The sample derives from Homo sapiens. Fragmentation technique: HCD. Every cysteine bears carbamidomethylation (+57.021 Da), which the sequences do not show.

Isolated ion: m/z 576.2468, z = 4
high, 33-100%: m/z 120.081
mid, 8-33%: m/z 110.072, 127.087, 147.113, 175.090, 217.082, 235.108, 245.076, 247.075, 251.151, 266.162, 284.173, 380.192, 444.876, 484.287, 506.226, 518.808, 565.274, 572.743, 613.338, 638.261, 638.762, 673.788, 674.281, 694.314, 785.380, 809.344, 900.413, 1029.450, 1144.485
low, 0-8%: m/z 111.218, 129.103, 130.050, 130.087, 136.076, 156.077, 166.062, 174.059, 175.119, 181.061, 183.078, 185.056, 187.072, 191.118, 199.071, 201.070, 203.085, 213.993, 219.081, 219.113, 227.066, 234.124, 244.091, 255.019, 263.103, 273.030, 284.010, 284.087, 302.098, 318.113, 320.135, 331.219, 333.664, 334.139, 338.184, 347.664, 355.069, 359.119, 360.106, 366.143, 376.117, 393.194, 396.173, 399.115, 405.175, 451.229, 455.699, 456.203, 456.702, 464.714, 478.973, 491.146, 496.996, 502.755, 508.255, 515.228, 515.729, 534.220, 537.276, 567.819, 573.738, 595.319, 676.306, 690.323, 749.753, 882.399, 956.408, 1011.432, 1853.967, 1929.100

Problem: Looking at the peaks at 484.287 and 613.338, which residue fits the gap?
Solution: They sit 129.051 apart, and that matches glutamate (E) (residue mass 129.043).

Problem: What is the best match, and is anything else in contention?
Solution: LHEAGGEDFAMDEDGDESIHK (confident)

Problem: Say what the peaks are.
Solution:
- 110.072: imm(H)
- 120.081: imm(F)
- 129.103: y1-H2O
- 130.087: y1-NH3
- 147.113: y1
- 175.090: int AM-CO
- 187.072: int GE
- 191.118: int FA-CO
- 199.071: int ES-H2O
- 203.085: int AM
- 217.082: int ES
- 219.081: int MD-CO
- 219.113: int FA
- 227.066: int ED-H2O
- 235.108: int DF-CO
- 245.076: int ED
- 247.075: int MD
- 251.151: b2
- 263.103: int DF
- 266.162: y2-H2O
- 284.087: int GED-H2O
- 284.173: y2
- 302.098: int GED
- 318.113: int AMD
- 334.139: int DFA
- 338.184: int SIH
- 347.664: b7²⁺
- 359.119: int GGED
- 360.106: int DED
- 376.117: int MDE
- 380.192: b3
- 393.194: y7²⁺
- 396.173: b8-H2O²⁺
- 405.175: b8²⁺
- 451.229: b4
- 484.287: y4
- 491.146: int MDED
- 506.226: y9-H2O²⁺
- 508.255: b5
- 515.228: y9²⁺
- 515.729: y9²⁺ isotope
- 537.276: a6
- 565.274: b6
- 572.743: y10²⁺
- 595.319: y5-H2O
- 613.338: y5
- 638.261: y11²⁺
- 638.762: y11²⁺ isotope
- 673.788: y12²⁺
- 676.306: b7-H2O
- 694.314: b7
- 785.380: y7
- 809.344: b8
- 882.399: y8-H2O
- 900.413: y8
- 956.408: b9
- 1011.432: y9-H2O
- 1029.450: y9
- 1144.485: y10

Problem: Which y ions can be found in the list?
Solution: y1, y2, y4, y5, y7, y8, y9, y10, y11 and y12.

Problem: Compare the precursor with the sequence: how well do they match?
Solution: The calculated m/z equals 576.2446; accordingly, the error equals +3.9 ppm.

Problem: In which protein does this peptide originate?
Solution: RNA-binding protein 8A (RBM8A, Q9Y5S9), residues 7 to 27.